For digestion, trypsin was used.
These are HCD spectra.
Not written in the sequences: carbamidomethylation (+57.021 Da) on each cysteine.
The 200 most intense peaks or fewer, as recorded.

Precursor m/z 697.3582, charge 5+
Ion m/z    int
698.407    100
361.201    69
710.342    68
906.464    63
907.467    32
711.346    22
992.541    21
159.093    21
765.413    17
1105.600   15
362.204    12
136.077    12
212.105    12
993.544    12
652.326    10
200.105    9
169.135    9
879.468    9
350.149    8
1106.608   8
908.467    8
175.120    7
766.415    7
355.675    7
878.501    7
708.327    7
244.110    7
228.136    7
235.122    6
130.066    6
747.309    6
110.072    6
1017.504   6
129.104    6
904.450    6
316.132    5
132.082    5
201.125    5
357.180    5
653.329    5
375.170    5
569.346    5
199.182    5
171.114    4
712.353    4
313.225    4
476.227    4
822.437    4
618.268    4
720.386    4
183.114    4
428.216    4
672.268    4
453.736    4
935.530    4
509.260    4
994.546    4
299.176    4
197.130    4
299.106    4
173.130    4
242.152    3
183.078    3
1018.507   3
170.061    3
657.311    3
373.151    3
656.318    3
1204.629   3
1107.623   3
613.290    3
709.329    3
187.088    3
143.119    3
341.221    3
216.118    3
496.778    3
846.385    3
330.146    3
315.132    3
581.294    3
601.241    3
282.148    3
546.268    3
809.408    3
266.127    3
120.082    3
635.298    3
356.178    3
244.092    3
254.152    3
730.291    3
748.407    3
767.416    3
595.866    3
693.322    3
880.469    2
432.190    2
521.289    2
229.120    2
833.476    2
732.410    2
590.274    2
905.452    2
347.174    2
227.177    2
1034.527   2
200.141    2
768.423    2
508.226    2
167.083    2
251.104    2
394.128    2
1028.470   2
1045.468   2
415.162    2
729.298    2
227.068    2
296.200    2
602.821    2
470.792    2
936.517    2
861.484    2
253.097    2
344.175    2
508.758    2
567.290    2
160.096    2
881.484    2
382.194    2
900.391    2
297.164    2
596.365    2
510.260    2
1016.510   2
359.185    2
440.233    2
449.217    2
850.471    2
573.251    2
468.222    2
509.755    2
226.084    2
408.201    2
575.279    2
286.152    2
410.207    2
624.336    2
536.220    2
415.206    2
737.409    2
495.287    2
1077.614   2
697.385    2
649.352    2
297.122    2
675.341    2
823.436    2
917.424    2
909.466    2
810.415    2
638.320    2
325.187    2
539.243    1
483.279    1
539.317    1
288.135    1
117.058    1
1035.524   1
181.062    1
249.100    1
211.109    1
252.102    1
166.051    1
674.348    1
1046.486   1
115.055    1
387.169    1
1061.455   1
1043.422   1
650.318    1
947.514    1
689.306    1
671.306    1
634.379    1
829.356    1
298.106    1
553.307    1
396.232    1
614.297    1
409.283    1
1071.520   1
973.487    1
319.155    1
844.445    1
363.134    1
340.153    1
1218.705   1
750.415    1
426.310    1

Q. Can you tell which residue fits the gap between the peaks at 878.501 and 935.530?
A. The residue matching the gap of 57.029 is glycine (G), residue mass 57.021.

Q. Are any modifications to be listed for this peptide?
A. None to report.

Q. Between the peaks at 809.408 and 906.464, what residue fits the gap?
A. The gap equals 97.056 and corresponds to proline (P), which has a residue mass of 97.053.

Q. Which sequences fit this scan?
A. LMHQAALLGGLIQDAPNYGWEVAQPVPHDWR (0.99)

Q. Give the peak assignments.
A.
ion	m/z
imm H	110.072
imm Y	136.077
internal LG-CO	143.119
imm W	159.093
imm W iso1	160.096
internal PV-CO	169.135
internal LG	171.114
y1	175.120
internal PV	197.130
internal LL-CO	199.182
internal QA	200.105
internal EV-CO	201.125
internal EV-H2O	211.109
internal PN	212.105
internal LL	227.177
internal LGG	228.136
internal EV	229.120
internal PH	235.122
internal IQ	242.152
internal GW	244.110
internal HD	253.097
internal HQ	266.127
b5-H2O 2+	282.148
internal WE-CO	288.135
internal VAQ	299.176
internal QDA	315.132
internal WE	316.132
internal QPV	325.187
internal LLGG	341.221
y2-NH3	344.175
internal PHD	350.149
y5 2+	355.675
y5 2+ iso1	356.178
internal IQD	357.180
y2	361.201
y2 iso1	362.204
internal GWE	373.151
internal PNY	375.170
b3	382.194
internal HQAA	408.201
internal IQDA	428.216
internal PNYG	432.190
internal VPHD	449.217
y7 2+	453.736
y3	476.227
b10 2+	496.778
y8-H2O 2+	508.758
y8-NH3 2+	509.260
internal YGWE	536.220
internal PVPHD	546.268
b5	581.294
y10 2+	602.821
y4	613.290
y4 iso1	614.297
internal PNYGW	618.268
a6	624.336
b6-NH3	635.298
b6	652.326
b6 iso1	653.329
y5-NH3	693.322
y5	710.342
y5 iso1	711.346
y5 iso2	712.353
b7	765.413
b7 iso1	766.415
b7 iso2	767.416
b7 iso3	768.423
y6	809.408
y6 iso1	810.415
b8-NH3	861.484
b8	878.501
y7	906.464
y7 iso1	907.467
y7 iso2	908.467
y7 iso3	909.466
b9	935.530
b10	992.541
b10 iso1	993.544
b10 iso2	994.546
y8-H2O	1016.510
y8-NH3	1017.504
y8-NH3 iso1	1018.507
y8	1034.527
y8 iso1	1035.524
y10	1204.629
b12	1218.705

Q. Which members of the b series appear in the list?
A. b3, b5, b6, b7, b8, b9, b10 and b12.

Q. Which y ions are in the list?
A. y1, y2, y3, y4, y5, y6, y7, y8 and y10.